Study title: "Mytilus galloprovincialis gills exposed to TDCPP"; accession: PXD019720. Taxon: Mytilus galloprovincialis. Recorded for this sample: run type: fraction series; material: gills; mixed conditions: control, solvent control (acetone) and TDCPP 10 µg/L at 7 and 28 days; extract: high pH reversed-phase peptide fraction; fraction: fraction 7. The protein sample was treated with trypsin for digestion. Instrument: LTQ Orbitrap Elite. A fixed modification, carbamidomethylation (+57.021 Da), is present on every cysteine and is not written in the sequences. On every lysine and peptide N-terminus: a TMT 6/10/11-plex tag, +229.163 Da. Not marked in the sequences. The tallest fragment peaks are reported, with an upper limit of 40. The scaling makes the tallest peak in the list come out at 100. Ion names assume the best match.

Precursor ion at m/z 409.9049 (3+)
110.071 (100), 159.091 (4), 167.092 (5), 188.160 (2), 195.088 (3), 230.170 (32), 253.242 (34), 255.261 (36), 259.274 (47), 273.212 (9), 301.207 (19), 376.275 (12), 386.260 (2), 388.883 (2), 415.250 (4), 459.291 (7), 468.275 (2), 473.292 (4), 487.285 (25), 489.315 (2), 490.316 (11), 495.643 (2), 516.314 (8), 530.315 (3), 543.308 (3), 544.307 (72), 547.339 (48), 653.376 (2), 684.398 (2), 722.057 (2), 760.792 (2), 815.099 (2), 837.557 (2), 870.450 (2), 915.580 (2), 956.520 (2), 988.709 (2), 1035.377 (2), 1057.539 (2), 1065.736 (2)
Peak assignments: 376.275: y1, 490.316: y2, 547.339: y3, 684.398: y4, 301.207: b1, 487.285: b2, 544.307: b3, 473.292: y2-NH3, 530.315: y3-NH3, 273.212: a1, 459.291: a2, 516.314: a3, 167.092: GH-CO internal, 195.088: GH internal, 110.071: H immonium, 159.091: W immonium, 230.170: cleaved tag
Likeliest peptide: AWGHGNK, probability 0.99
Modifications: only the fixed ones; Elemental formula: C50[13C]8H88N14[15N]2O13; Precursor error: +0.2 ppm; Share of listed intensity explained: 70%; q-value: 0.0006; Protein match: Uncharacterized protein (MGAL_10B045587, A0A8B6D2K8); Species: Mytilus galloprovincialis; Stretches of unproven order: none